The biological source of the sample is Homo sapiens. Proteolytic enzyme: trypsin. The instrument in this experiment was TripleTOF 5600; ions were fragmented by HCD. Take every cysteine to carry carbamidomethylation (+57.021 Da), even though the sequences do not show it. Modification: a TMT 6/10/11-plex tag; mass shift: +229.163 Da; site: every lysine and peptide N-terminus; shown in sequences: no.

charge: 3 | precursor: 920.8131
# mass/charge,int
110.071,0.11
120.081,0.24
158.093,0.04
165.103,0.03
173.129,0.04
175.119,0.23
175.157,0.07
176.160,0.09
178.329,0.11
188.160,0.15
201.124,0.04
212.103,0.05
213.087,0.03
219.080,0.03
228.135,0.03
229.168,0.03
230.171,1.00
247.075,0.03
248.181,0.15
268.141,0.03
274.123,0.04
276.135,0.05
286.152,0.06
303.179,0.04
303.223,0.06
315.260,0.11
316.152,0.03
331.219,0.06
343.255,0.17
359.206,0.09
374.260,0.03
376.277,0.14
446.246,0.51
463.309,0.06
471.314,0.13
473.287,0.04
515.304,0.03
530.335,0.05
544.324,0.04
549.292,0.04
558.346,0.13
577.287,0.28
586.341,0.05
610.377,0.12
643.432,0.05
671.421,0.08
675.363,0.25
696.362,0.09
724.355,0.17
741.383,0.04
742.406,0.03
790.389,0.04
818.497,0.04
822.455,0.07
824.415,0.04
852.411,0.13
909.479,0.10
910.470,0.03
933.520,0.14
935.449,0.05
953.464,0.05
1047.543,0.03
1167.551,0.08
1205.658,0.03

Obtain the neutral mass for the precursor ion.
Take the m/z, subtract 1.00728, multiply what remains by 3, and you get 2759.417 Da.

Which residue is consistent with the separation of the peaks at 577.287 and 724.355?
Observed 147.068, residue mass 147.068, matched to phenylalanine (F).

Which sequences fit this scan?
TDMFQTVDLFEGKDMAAVQR 99%

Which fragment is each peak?
120.081: immonium F
158.093: y1-NH3+
175.119: y1+
230.171: tag ion
274.123: internal MAA
286.152: y2-NH3+
303.179: y2+
303.223: a1+
316.152: internal TVD
331.219: b1+
446.246: b2+
473.287: y4+
544.324: y5+
549.292: a3+
577.287: b3+
675.363: y6+
696.362: a4+
724.355: b4+
790.389: y7+
824.415: a5+
852.411: b5+
935.449: b6-H2O+
953.464: b6+
1167.551: b8+

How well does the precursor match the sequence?
By calculation the m/z is 920.8082, which means an error of +5.3 ppm.

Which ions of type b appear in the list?
b1, b2, b3, b4, b5, b6 and b8.